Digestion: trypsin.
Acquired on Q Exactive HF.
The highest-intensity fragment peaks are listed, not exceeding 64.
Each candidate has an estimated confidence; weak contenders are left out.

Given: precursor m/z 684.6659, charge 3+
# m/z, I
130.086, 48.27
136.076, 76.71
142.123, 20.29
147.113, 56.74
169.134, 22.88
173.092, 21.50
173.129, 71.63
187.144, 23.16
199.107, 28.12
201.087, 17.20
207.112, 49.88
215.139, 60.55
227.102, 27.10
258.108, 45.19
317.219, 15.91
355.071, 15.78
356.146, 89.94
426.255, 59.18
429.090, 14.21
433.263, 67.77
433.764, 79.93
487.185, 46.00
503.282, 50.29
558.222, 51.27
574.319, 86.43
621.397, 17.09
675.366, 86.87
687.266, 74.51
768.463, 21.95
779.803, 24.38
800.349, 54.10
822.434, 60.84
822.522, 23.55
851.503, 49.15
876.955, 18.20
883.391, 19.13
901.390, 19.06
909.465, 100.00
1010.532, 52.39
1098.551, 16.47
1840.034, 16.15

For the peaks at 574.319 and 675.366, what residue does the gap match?
The step is 101.047; threonine (T) has residue mass 101.048 and matches it.

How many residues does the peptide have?
It has 19 residues.

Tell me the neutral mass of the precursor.
It comes to 2050.976 Da, via (m/z − 1.00728) × 3.

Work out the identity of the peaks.
- 147.113: y1 +K
- 317.219: y3 +AV
- 503.282: y5 +AD
- 574.319: y6 +A
- 675.366: y7 +T
- 822.434: y8 +F
- 909.465: y9 +S
- 215.139: b2 +LT
- 901.390: b8
- 130.086: y1-NH3
- 883.391: b8-H2O
- 187.144: a2
- 258.108: internal AAD
- 356.146: internal PEE
- 487.185: internal PEEM
- 558.222: internal PEEMA
- 687.266: internal PEEMAE

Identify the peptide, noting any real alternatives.
LTPEEMAELESFTAADAVK
Conf.: firm
Also possible: nothing close

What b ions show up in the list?
b2 and b8.

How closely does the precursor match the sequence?
theoretical_mz=684.6662; error=-0.5 ppm.